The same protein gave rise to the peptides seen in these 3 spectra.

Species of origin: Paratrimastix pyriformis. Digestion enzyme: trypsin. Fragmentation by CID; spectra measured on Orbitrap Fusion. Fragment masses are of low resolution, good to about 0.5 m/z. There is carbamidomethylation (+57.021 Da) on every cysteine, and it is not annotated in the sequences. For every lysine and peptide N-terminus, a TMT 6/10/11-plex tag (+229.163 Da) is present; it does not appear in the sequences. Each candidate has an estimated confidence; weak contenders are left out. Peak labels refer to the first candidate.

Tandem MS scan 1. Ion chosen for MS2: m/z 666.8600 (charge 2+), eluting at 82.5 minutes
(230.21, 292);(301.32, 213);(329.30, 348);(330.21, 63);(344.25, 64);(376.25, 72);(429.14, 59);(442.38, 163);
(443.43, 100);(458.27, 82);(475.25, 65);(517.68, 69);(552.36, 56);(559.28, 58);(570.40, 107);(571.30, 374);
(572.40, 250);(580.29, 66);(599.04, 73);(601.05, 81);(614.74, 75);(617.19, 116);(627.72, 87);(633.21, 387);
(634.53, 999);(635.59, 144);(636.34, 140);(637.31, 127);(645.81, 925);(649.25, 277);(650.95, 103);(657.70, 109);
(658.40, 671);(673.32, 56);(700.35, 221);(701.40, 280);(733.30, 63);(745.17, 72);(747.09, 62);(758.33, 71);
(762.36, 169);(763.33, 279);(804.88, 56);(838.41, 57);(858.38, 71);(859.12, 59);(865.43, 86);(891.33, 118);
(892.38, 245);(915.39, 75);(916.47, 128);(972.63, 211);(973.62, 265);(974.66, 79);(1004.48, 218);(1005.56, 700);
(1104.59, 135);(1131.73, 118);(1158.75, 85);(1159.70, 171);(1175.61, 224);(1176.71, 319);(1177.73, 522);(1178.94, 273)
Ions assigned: [(475.25, "y4"), (633.21, "y6 +GT"), (762.36, "y7 +E"), (891.33, "y8 +E"), (1004.48, "y9 +L"), (329.30, "b1 +V"), (442.38, "b2 +L"), (571.30, "b3 +E"), (700.35, "b4 +E"), (858.38, "b6 +GT"), (915.39, "b7 +G"), (972.63, "b8 +G"), (1158.75, "b9 +W"), (344.25, "y2-NH3"), (458.27, "y4-NH3"), (559.28, "y5-NH3"), (301.32, "a1"), (657.70, "precursor-H2O 2+")]
Shortlist:
- VLEEGTGGWR, 99%

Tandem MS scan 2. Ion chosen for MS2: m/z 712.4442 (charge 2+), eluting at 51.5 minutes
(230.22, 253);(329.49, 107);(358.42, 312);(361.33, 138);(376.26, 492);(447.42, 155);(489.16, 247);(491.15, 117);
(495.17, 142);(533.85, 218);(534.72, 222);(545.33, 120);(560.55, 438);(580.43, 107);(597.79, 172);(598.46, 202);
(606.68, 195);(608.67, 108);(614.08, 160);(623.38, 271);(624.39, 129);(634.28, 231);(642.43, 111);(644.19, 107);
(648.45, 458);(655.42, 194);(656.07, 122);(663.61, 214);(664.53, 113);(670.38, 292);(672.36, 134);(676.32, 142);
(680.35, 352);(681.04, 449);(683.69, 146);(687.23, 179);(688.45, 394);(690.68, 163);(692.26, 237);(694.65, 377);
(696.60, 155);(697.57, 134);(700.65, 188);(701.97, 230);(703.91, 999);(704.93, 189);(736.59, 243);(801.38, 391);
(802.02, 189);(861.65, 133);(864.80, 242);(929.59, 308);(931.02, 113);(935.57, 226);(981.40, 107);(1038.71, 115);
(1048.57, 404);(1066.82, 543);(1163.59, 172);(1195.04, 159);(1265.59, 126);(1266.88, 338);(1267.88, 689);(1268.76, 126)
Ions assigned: [(376.26, "y1 +K"), (489.16, "y2 +L"), (560.55, "y3 +A"), (688.45, "y4 +Q"), (801.38, "y5 +I"), (929.59, "y6 +Q"), (1066.82, "y7 +H"), (533.85, "y7 2+"), (495.17, "b2 +QH"), (623.38, "b3 +Q"), (736.59, "b4 +I"), (935.57, "b6 +QA"), (1048.57, "b7 +L"), (358.42, "b1 or y1-H2O"), (703.91, "precursor-H2O 2+"), (624.39, "b3 13C")]
Shortlist:
- QHQIQALK, 99%

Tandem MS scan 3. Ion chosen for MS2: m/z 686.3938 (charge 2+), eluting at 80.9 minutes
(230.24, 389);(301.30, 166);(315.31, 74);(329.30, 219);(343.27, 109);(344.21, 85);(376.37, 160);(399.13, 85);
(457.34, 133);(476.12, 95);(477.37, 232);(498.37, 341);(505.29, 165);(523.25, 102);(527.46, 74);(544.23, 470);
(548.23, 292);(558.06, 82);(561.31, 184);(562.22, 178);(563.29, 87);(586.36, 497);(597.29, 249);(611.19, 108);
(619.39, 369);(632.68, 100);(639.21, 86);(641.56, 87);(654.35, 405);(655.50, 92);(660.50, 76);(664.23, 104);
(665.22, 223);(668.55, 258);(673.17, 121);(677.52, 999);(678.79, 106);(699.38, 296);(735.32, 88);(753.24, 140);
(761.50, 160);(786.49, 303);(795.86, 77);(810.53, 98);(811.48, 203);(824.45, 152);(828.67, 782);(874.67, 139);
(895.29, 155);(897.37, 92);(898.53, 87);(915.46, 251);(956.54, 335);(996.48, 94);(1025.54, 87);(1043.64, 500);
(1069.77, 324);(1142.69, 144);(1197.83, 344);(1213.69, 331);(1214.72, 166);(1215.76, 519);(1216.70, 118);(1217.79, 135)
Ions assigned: [(544.23, "y4"), (673.17, "y5 +E"), (786.49, "y6 +I"), (915.46, "y7 +E"), (1043.64, "y8 +Q"), (329.30, "b1 +V"), (457.34, "b2 +Q"), (586.36, "b3 +E"), (699.38, "b4 +I"), (828.67, "b5 +E"), (956.54, "b6 +Q"), (1069.77, "b7 +L"), (1197.83, "b8 +Q"), (527.46, "y4-NH3"), (1025.54, "y8-H2O"), (810.53, "b5-H2O"), (811.48, "b5-NH3"), (301.30, "a1"), (677.52, "precursor-H2O 2+")]
Shortlist:
- VQEIEQLQR, 99%

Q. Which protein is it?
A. Uncharacterized protein (PAPYR_7004, A0ABQ8UE11).

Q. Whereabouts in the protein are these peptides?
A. QHQIQALK (179-186), VLEEGTGGWR (208-217), VQEIEQLQR (279-287).

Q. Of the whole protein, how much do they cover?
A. Coverage by residue: 27 of 467 (6%).